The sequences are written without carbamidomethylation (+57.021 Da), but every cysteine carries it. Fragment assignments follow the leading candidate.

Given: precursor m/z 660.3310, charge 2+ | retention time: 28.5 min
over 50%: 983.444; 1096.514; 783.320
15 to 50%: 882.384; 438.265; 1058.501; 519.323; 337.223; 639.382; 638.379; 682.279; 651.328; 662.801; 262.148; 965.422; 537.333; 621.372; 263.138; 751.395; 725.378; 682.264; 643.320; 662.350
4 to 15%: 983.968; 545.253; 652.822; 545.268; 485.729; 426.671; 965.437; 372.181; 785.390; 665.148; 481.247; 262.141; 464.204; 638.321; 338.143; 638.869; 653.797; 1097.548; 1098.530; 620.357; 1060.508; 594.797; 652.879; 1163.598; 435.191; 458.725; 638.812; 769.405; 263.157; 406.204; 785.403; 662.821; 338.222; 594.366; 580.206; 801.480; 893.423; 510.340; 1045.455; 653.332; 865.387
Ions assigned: no ion series assigned
Sequences that fit: no peptide assigned
Measured neutral mass: 1318.647 Da

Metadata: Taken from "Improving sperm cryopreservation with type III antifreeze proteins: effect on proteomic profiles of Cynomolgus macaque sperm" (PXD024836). Sample conditions: organism: Macaca fascicularis; material: sperm. Enzyme used for proteolysis: trypsin. For these measurements the instrument was timsTOF Pro.